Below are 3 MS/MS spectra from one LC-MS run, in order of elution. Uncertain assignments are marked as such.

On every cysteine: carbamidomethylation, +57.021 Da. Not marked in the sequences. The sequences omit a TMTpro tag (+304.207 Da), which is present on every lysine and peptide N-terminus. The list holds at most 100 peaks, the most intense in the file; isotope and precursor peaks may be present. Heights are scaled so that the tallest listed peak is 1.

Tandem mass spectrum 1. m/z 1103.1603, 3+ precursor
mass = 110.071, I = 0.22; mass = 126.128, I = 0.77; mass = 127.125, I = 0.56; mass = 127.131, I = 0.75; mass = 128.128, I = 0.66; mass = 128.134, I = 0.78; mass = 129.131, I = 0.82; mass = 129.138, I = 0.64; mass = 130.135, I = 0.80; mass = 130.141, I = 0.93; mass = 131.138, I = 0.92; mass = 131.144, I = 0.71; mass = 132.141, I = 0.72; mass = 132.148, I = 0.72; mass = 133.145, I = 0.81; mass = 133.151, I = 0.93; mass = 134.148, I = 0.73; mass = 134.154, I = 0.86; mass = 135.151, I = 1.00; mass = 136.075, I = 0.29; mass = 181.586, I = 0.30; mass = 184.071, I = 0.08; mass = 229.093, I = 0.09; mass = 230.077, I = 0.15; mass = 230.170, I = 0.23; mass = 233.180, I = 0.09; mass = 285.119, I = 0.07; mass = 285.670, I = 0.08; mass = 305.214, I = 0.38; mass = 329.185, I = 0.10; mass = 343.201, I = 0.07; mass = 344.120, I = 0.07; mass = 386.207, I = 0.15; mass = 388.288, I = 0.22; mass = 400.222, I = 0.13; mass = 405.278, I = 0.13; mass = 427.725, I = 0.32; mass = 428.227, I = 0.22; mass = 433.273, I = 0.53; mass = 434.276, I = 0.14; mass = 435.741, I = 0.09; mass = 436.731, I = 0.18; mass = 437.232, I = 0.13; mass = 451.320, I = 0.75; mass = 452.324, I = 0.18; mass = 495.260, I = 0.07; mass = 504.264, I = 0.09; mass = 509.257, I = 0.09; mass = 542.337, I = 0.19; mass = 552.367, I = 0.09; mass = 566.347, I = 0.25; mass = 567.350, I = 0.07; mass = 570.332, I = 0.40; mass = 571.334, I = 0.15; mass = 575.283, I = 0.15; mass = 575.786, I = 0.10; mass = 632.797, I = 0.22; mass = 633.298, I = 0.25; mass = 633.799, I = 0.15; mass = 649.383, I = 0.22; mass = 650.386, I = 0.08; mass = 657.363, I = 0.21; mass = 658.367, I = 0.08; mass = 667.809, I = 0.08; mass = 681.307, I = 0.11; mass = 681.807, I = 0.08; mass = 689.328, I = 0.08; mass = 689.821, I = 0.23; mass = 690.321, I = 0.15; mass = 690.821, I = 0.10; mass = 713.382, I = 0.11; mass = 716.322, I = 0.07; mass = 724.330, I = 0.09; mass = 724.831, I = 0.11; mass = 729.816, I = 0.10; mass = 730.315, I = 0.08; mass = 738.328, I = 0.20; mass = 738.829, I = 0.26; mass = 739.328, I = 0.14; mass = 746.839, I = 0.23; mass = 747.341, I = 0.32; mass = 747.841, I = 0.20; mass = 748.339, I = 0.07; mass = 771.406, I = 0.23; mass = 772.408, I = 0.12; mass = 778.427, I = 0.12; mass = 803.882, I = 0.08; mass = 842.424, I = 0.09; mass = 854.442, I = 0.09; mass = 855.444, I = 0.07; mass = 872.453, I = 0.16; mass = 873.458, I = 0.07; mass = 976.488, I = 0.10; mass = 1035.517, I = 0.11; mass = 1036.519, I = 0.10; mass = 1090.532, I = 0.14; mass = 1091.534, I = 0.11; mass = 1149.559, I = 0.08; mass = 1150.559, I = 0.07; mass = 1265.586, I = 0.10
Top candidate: QHSNTYNDNNIYSSLNS(ph)EEM(ox)DK
Certainty: 70%
Close rivals: QHSNTYNDNNIYS(ph)SLNSEEM(ox)DK (confidence 15%); QHSNTYNDNNIYSS(ph)LNSEEM(ox)DK (confidence 15%)
Peak labels for the leading candidate: 110.071 H immonium, 126.128 reporter ion, 127.125 reporter ion, 127.131 reporter ion, 128.128 reporter ion, 128.134 reporter ion, 129.131 reporter ion, 129.138 reporter ion, 130.135 reporter ion, 130.141 reporter ion, 131.138 reporter ion, 131.144 reporter ion, 132.141 reporter ion, 132.148 reporter ion, 133.145 reporter ion, 133.151 reporter ion, 134.148 reporter ion, 134.154 reporter ion, 135.151 reporter ion, 136.075 Y immonium, 229.093 internal-NN, 230.077 internal-ND, 285.670 b2^2+, 305.214 cleaved tag, 329.185 b3^2+, 344.120 internal-NDN, 386.207 b4^2+, 405.278 a1, 427.725 b5-H2O^2+, 428.227 b5-H2O^2+ iso1, 433.273 b1, 434.276 b1 iso1, 436.731 b5^2+, 437.232 b5^2+ iso1, 451.320 y1, 452.324 y1 iso1, 509.257 b6-H2O^2+, 542.337 a2, 566.347 y2, 567.350 y2 iso1, 570.332 b2, 571.334 b2 iso1, 575.283 b7^2+, 575.786 b7^2+ iso1, 632.797 b8^2+, 633.298 b8^2+ iso1, 633.799 b8^2+ iso2, 649.383 y3-CH4SO, 650.386 y3-CH4SO iso1, 657.363 b3, 658.367 b3 iso1, 681.307 b9-NH3^2+, 681.807 b9-NH3^2+ iso1, 689.821 b9^2+, 690.321 b9^2+ iso1, 690.821 b9^2+ iso2, 713.382 y3, 738.328 b10-NH3^2+, 738.829 b10-NH3^2+ iso1, 739.328 b10-NH3^2+ iso2, 746.839 b10^2+, 747.341 b10^2+ iso1, 747.841 b10^2+ iso2, 748.339 b10^2+ iso3, 771.406 b4, 772.408 b4 iso1, 778.427 y4-CH4SO, 842.424 y4, 854.442 b5-H2O, 855.444 b5-H2O iso1, 872.453 b5, 873.458 b5 iso1, 1035.517 b6, 1036.519 b6 iso1, 1149.559 b7, 1150.559 b7 iso1

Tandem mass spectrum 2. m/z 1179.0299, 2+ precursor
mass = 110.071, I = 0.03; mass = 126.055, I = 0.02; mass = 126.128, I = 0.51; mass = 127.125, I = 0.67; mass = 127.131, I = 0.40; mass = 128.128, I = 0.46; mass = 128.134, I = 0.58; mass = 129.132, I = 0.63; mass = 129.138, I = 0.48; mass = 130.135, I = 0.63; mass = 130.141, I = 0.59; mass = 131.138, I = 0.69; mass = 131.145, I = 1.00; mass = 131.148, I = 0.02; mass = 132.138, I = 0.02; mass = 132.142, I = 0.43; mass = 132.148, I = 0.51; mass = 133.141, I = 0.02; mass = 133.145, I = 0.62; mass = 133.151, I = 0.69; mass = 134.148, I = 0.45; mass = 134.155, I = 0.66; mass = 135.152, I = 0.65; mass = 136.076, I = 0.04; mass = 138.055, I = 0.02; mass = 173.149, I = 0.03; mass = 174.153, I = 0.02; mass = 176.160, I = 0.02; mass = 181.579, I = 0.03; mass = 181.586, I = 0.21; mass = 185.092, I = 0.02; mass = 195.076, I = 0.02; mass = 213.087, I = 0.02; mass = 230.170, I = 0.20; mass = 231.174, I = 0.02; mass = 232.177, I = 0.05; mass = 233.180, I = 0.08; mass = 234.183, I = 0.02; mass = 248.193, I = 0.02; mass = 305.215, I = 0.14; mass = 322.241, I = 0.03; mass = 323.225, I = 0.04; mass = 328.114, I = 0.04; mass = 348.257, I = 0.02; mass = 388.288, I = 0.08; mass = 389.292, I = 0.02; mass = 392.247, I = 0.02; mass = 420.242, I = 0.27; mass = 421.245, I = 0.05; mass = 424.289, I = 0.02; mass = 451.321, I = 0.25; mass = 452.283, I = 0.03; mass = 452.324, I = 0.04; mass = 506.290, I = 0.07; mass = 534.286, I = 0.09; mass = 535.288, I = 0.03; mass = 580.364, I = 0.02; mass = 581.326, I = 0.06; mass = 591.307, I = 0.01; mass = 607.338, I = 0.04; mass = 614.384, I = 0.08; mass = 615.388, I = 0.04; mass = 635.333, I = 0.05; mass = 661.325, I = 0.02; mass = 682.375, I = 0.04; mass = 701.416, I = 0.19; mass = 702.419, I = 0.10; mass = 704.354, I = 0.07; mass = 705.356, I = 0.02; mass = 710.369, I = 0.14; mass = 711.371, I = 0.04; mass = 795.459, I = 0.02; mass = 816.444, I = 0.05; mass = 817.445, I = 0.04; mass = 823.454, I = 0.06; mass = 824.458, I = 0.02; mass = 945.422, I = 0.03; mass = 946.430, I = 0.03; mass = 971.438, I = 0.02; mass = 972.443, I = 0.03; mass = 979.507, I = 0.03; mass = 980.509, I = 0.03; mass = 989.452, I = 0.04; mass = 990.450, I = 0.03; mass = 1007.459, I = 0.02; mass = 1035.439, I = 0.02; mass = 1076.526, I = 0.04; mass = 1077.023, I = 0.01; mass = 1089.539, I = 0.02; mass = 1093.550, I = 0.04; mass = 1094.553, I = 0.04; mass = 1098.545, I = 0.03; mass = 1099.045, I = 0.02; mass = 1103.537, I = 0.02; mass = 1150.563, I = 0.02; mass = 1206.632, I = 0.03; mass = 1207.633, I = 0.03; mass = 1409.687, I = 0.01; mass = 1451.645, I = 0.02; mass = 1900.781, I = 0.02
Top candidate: DNTS(ph)M(ox)SDINYDSYK
Certainty: 60%
Close rivals: DNTSM(ox)S(ph)DINYDSYK (confidence 40%)
Peak labels for the leading candidate: 126.128 reporter ion, 127.125 reporter ion, 127.131 reporter ion, 128.128 reporter ion, 128.134 reporter ion, 129.132 reporter ion, 129.138 reporter ion, 130.135 reporter ion, 130.141 reporter ion, 131.138 reporter ion, 131.145 reporter ion, 131.148 reporter ion, 132.138 reporter ion, 132.142 reporter ion, 132.148 reporter ion, 133.141 reporter ion, 133.145 reporter ion, 133.151 reporter ion, 134.148 reporter ion, 134.155 reporter ion, 135.152 reporter ion, 136.076 Y immonium, 305.215 cleaved tag, 392.247 a1, 420.242 b1, 421.245 b1 iso1, 451.321 y1, 452.324 y1 iso1, 506.290 a2, 534.286 b2, 535.288 b2 iso1, 607.338 a3, 614.384 y2, 615.388 y2 iso1, 635.333 b3, 701.416 y3, 702.419 y3 iso1, 704.354 b4-H3PO4, 705.356 b4-H3PO4 iso1, 816.444 y4, 817.445 y4 iso1, 979.507 y5, 980.509 y5 iso1, 1076.526 y6-NH3, 1093.550 y6, 1094.553 y6 iso1, 1206.632 y7, 1207.633 y7 iso1

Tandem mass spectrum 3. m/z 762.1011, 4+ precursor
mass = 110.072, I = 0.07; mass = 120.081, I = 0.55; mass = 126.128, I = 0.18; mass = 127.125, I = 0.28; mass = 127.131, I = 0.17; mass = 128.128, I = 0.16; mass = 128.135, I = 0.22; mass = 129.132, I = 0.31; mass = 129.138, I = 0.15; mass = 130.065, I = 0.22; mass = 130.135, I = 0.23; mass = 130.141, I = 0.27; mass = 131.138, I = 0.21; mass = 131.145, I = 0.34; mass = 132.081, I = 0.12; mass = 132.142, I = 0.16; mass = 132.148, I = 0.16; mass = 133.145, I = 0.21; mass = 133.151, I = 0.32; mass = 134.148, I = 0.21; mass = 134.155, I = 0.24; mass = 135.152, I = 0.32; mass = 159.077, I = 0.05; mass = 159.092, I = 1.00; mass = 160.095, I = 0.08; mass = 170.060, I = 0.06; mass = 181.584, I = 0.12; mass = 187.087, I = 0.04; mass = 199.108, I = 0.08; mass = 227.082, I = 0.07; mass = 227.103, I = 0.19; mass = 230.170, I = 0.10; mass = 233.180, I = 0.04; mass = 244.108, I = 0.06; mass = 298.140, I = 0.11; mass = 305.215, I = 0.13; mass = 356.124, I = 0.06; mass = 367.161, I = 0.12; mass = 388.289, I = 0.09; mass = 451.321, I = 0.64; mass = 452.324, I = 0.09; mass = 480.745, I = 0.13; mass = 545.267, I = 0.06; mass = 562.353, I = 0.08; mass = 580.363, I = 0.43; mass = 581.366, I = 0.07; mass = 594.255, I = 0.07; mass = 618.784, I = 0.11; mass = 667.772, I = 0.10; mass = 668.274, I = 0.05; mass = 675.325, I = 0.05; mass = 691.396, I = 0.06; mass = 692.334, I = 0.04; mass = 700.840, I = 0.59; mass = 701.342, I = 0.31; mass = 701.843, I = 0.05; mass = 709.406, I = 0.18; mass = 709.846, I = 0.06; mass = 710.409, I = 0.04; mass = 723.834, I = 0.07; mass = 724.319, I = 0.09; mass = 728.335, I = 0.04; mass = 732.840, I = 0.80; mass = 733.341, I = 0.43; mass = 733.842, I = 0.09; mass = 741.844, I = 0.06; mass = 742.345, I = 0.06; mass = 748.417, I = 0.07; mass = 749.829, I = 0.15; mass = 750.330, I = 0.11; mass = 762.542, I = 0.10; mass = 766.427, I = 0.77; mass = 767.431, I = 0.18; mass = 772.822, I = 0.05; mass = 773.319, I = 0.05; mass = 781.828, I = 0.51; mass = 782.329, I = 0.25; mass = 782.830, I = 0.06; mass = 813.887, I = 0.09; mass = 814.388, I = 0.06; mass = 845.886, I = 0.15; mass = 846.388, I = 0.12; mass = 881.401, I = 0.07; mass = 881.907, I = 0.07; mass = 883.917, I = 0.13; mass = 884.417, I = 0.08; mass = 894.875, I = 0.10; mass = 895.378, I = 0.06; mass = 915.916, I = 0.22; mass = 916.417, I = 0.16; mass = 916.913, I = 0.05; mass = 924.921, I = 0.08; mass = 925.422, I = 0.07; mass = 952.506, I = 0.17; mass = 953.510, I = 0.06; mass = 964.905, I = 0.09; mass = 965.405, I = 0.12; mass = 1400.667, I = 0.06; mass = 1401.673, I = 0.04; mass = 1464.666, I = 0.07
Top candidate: SNS(ph)RNDEM(ox)LDPEASFWGEEK
Certainty: 90%
Close rivals: S(ph)NSRNDEM(ox)LDPEASFWGEEK (confidence 5%)
Peak labels for the leading candidate: 120.081 F immonium, 126.128 reporter ion, 127.125 reporter ion, 127.131 reporter ion, 128.128 reporter ion, 128.135 reporter ion, 129.132 reporter ion, 129.138 reporter ion, 130.135 reporter ion, 130.141 reporter ion, 131.138 reporter ion, 131.145 reporter ion, 132.142 reporter ion, 132.148 reporter ion, 133.145 reporter ion, 133.151 reporter ion, 134.148 reporter ion, 134.155 reporter ion, 135.152 reporter ion, 159.077 internal-AS, 159.092 W immonium, 160.095 W immonium iso1, 199.108 internal-PE-CO, 227.103 internal-PE, 244.108 internal-WG, 298.140 internal-PEA, 305.215 cleaved tag, 451.321 y1, 452.324 y1 iso1, 480.745 b6-H3PO4^2+, 545.267 b7-H3PO4^2+, 562.353 y2-H2O, 580.363 y2, 581.366 y2 iso1, 594.255 b7^2+, 618.784 b8-H3PO4^2+, 667.772 b8^2+, 668.274 b8^2+ iso1, 675.325 b9-H3PO4^2+, 691.396 y3-H2O, 709.406 y3, 710.409 y3 iso1, 724.319 b9^2+, 732.840 b10-H3PO4^2+, 733.341 b10-H3PO4^2+ iso1, 733.842 b10-H3PO4^2+ iso2, 748.417 y4-H2O, 766.427 y4, 767.431 y4 iso1, 772.822 b10-H2O^2+, 773.319 b10-H2O^2+ iso1, 781.828 b10^2+, 782.329 b10^2+ iso1, 782.830 b10^2+ iso2, 845.886 b12-H3PO4^2+, 846.388 b12-H3PO4^2+ iso1, 881.401 b13-H3PO4^2+, 881.907 b13-H3PO4^2+ iso1, 894.875 b12^2+, 895.378 b12^2+ iso1, 924.921 b14-H3PO4^2+, 925.422 b14-H3PO4^2+ iso1, 952.506 y5, 953.510 y5 iso1, 964.905 b14-H2O^2+, 965.405 b14-NH3^2+, 1464.666 b10-H3PO4

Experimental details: Species of origin: Plasmodium falciparum 3D7. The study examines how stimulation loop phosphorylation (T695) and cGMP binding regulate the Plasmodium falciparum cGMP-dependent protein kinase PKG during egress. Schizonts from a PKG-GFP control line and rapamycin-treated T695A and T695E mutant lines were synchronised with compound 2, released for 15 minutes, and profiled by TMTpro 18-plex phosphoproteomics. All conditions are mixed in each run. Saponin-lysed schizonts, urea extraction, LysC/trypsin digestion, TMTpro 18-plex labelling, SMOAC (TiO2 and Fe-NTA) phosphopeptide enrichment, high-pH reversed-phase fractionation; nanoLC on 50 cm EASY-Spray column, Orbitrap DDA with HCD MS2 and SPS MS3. The sample: strain: 3D7; material: schizonts; treatment: compound 2 for 2 h then washout for 15 min; extract: phosphopeptides (SMOAC TiO2 and Fe-NTA), high pH reversed-phase fraction; tmt mix: PKG-GFP control, pkg T695A and pkg T695E lines (rapamycin treated), 3 biological x 2 technical replicates; fraction: 4. The enzyme used for digestion was trypsin. The instrument was Orbitrap Eclipse, and the fragmentation method was HCD.